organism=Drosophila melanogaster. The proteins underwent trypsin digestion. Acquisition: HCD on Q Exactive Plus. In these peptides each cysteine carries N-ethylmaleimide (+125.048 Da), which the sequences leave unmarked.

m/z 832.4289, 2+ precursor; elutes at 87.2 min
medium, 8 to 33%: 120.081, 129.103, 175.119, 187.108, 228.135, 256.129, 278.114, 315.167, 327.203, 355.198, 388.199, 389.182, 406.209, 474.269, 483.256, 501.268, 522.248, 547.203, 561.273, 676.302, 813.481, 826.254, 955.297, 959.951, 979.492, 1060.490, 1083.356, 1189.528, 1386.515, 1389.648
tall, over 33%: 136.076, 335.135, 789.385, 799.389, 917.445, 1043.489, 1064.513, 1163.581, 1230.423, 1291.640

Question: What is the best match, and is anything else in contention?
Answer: VSSVQVFQLDNSGAGR
Confidence: near certain
Close rivals: -

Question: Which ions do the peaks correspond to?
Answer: 120.08 (immonium F); 175.12 (y1); 187.11 (b2); 228.14 (internal VQ); 256.13 (b3-H2O); 315.17 (internal SVQ); 327.20 (internal VQV); 355.20 (b4-H2O); 474.27 (internal VQVF); 483.26 (b5-H2O); 501.27 (b5); 561.27 (y6); 676.30 (y7); 789.39 (y8); 917.45 (y9); 1064.51 (y10); 1163.58 (y11); 1291.64 (y12)

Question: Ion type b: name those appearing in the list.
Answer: b2 and b5.

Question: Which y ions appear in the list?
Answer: y1, y6, y7, y8, y9, y10, y11 and y12.

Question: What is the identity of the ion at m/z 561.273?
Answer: m/z 561.273 is due to y6, that is, the last 6 residues (NSGAGR), charge 1+.

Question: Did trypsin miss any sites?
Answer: No missed cleavages.